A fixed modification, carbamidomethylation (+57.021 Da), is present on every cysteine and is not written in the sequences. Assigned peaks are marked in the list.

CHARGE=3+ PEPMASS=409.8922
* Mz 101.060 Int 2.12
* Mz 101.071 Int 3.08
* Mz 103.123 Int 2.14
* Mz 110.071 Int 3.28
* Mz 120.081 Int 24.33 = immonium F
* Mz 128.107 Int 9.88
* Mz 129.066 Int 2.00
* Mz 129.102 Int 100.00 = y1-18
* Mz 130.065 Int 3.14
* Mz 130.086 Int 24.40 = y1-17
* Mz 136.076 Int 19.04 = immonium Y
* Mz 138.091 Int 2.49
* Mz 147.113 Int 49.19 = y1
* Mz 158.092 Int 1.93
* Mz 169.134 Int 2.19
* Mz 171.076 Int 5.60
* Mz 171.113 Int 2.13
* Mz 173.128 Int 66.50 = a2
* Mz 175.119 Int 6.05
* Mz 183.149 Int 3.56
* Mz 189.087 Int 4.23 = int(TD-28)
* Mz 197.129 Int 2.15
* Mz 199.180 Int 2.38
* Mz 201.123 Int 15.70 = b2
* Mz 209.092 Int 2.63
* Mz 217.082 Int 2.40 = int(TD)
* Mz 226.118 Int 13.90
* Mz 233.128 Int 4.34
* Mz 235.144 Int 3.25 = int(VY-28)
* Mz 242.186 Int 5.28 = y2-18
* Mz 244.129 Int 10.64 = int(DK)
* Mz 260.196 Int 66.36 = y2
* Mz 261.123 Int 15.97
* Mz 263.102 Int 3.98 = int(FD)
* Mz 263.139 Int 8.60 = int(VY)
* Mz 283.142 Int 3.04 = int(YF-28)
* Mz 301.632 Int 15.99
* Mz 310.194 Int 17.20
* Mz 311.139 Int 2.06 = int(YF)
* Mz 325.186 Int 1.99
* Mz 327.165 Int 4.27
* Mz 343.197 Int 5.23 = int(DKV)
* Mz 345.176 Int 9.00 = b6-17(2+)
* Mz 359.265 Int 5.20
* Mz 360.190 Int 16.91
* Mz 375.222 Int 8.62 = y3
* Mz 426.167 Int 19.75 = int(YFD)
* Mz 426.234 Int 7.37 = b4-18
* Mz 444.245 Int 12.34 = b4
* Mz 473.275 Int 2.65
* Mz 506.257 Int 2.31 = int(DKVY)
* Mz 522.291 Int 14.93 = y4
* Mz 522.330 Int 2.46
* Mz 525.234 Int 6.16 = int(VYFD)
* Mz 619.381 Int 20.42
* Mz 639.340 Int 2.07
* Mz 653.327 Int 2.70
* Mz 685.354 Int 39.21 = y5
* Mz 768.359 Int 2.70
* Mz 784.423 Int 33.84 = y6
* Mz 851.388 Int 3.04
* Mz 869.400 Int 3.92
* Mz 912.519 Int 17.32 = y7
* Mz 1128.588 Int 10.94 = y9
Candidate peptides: {"VTDKVYFDLK": "99%"}
Bond coverage: 9 of 9
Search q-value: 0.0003

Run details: The sample material stems from Xenopus laevis. Recorded for this sample: material: calvaria bone (frontoparietal); time: stage NF60 (metamorphic tadpole). Enzymatic digestion was performed using trypsin. These spectra were measured on Q Exactive HF-X. Multiply charged fragments may be listed at their singly charged m/z, since the data were charge-deconvoluted.